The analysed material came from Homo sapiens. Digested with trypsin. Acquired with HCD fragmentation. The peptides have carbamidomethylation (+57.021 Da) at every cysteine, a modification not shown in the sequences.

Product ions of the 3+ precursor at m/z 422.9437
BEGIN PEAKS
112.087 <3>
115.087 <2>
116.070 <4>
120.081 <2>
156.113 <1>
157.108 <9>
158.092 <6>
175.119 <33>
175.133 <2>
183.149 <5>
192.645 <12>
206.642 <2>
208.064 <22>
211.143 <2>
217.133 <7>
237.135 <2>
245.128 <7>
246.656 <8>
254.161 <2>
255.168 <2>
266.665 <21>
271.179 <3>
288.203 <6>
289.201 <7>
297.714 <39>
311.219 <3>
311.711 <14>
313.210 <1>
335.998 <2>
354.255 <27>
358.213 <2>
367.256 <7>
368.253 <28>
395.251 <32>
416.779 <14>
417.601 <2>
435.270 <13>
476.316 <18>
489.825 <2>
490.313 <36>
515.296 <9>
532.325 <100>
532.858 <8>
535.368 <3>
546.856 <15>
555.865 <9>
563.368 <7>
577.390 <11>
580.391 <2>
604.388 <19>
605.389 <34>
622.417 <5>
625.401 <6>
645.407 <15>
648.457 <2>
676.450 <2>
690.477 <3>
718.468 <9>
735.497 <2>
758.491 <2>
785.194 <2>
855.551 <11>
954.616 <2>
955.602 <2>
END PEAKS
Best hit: RRVPLLPFLR (confidence 99%)
PTMs: none; Elemental formula: C60H103N19O11; Precursor error: +0.7 ppm; Organism: Homo sapiens
Annotation: [(112.087, "imm. R-NH3"), (120.081, "imm. F"), (157.108, "b2 2+"), (158.092, "y1-NH3"), (175.119, "y1"), (183.149, "int PL-CO"), (206.642, "b3 2+"), (211.143, "int PL"), (217.133, "int PF-CO"), (245.128, "int PF"), (246.656, "b4-NH3 2+"), (255.168, "b4 2+"), (266.665, "y4 2+"), (271.179, "y2-NH3"), (288.203, "y2"), (311.711, "b5 2+"), (313.210, "b2"), (358.213, "int LPF"), (368.253, "b6 2+"), (395.251, "b3-NH3"), (416.779, "b7 2+"), (435.270, "y3"), (490.313, "b8 2+"), (515.296, "y4-NH3"), (532.325, "y4"), (546.856, "b9 2+"), (555.865, "y9 2+"), (605.389, "b5-NH3"), (622.417, "b5"), (645.407, "y5"), (718.468, "b6-NH3"), (735.497, "b6"), (758.491, "y6"), (855.551, "y7"), (954.616, "y8")]